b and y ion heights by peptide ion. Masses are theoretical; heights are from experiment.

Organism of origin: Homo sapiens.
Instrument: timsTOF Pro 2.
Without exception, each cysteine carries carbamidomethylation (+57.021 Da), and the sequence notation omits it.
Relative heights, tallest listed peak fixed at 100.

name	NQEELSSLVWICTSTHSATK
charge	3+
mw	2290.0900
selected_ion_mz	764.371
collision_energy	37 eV
243.109; 100 b2
372.151; 100 b3
496.727; 92 y9^2+
501.194; 79 b4
614.278; 53 b5
752.385; 67 y13^2+
788.342; 26 b7
795.901; 75 y14^2+
839.417; 86 y15^2+
895.959; 57 y16^2+
960.480; 73 y17^2+
992.447; 55 y9
1000.495; 80 b9
1025.001; 43 y18^2+
1105.531; 37 y10
$$$$

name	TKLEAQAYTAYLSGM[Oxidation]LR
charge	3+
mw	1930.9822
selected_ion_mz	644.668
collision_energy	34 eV
288.203; 34 y2
428.223; 30 y7^2+
492.260; 40 y4
503.764; 36 b9^2+
579.292; 100 y5
671.372; 16 b6
677.356; 10 b12^2+
692.376; 53 y6
742.409; 19 b7
855.439; 9 y7
879.443; 21 b16^2+
905.473; 24 b8
926.476; 24 y8
1027.524; 20 y9
1077.557; 19 b10
1240.621; 23 b11
1702.847; 2 y15
$$$$

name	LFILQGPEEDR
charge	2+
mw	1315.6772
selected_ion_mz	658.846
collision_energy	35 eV
261.160; 50 b2
374.244; 100 b3
487.328; 96 b4
548.231; 27 y4
615.386; 57 b5
645.284; 68 y5
672.408; 33 b6
702.305; 82 y6
830.364; 63 y7
943.448; 99 y8
1056.532; 40 y9
$$$$

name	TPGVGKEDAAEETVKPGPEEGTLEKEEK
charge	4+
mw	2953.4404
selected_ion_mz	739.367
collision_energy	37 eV
463.733; 100 b10^2+
528.254; 56 b11^2+
531.769; 56 y9^2+
533.293; 40 y4
592.775; 84 b12^2+
643.299; 78 b13^2+
644.817; 91 y11^2+
662.336; 57 y5
669.357; 43 b7
721.854; 62 y13^2+
775.420; 54 y6
784.384; 36 b8
785.902; 51 y14^2+
835.436; 36 y15^2+
855.421; 41 b9
876.467; 35 y7
885.960; 72 y16^2+
926.458; 33 b10
933.489; 69 y8
946.965; 64 b19^2+
950.481; 59 y17^2+
1011.487; 58 b20^2+
1015.002; 42 y18^2+
1039.997; 88 b21^2+
1055.500; 11 b11
1090.521; 41 b22^2+
1147.063; 71 b23^2+
1442.701; 24 y13
$$$$

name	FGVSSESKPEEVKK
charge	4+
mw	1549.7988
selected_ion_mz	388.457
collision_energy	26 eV
275.208; 44 y2
304.166; 85 b3
374.276; 63 y3
429.258; 80 y7^2+
537.295; 64 y9^2+
580.812; 100 y10^2+
624.328; 60 y11^2+
632.361; 60 y5
729.414; 63 y6
857.509; 58 y7
944.541; 40 y8
$$$$

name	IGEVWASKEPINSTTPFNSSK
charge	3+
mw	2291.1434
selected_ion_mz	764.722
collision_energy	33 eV
300.155; 100 b3
399.224; 44 b4
435.220; 48 y4
541.759; 56 y10^2+
549.285; 90 b10^2+
585.303; 48 b5
605.827; 56 b11^2+
646.828; 57 y12^2+
656.340; 45 b6
679.341; 70 y6
711.349; 56 y13^2+
743.372; 17 b7
775.396; 53 y14^2+
780.389; 60 y7
807.412; 60 b15^2+
818.912; 80 y15^2+
854.431; 53 y16^2+
855.938; 40 b16^2+
871.467; 28 b8
881.436; 11 y8
929.473; 80 b17^2+
947.471; 78 y17^2+
968.468; 57 y9
997.005; 29 y18^2+
1000.510; 16 b9
1073.526; 28 b20^2+
1082.511; 54 y10
1090.037; 38 y20^2+
1195.595; 36 y11
1292.648; 12 y12
$$$$

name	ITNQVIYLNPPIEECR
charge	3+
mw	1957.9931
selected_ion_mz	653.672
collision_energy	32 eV
402.189; 81 y6^2+
450.716; 44 y7^2+
457.241; 55 b4
464.192; 100 y3
507.737; 58 y8^2+
556.309; 54 b5
669.393; 36 b6
706.319; 25 y5
803.372; 38 y6
832.456; 48 b7
900.424; 42 y7
1014.467; 59 y8
$$$$

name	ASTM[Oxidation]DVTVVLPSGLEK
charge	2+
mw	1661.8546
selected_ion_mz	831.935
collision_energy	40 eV
407.159; 25 b4
522.186; 100 b5
533.293; 36 y5
621.255; 29 b6
630.346; 82 y6
722.303; 32 b7
743.430; 60 y7
821.371; 31 b8
842.498; 68 y8
920.439; 32 b9
941.567; 26 y9
1033.523; 32 b10
1042.614; 42 y10
1141.683; 35 y11
1256.710; 19 y12
1516.756; 8 b15
$$$$

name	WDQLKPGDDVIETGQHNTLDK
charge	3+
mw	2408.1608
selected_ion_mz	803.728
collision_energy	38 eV
262.140; 55 y2
302.114; 52 b2
375.224; 66 y3
430.172; 95 b3
456.730; 26 y8^2+
507.254; 56 y9^2+
543.256; 53 b4
571.775; 45 y10^2+
577.777; 100 b10^2+
590.314; 37 y5
628.318; 21 y11^2+
671.351; 45 b5
727.373; 65 y6
749.365; 71 b13^2+
869.916; 96 y16^2+
912.453; 34 y8
933.963; 44 y17^2+
990.505; 65 y18^2+
1013.501; 38 y9
1132.035; 38 b20^2+
1142.544; 34 y10
1154.548; 50 b10
1255.628; 52 y11
1267.632; 25 b11
1396.674; 41 b12
1497.722; 33 b13
$$$$

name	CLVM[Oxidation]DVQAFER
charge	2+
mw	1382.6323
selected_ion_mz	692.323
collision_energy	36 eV
274.122; 82 b2
304.162; 25 y2
373.190; 32 b3
451.230; 32 y3
520.226; 29 b4
522.267; 23 y4
635.253; 49 b5
650.326; 55 y5
734.321; 30 b6
749.394; 58 y6
864.421; 47 y7
933.417; 40 b8
1011.456; 100 y8
1110.525; 38 y9
1223.609; 18 y10
$$$$

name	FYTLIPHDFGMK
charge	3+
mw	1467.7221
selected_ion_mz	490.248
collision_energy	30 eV
311.139; 22 b2
335.175; 21 y3
367.668; 26 y6^2+
412.187; 17 b3
416.195; 26 y7^2+
482.243; 14 y4
525.271; 10 b4
597.270; 30 y5
734.329; 73 y6
735.408; 10 b6
831.382; 100 y7
944.466; 10 y8
987.493; 3 b8
1057.550; 11 y9
$$$$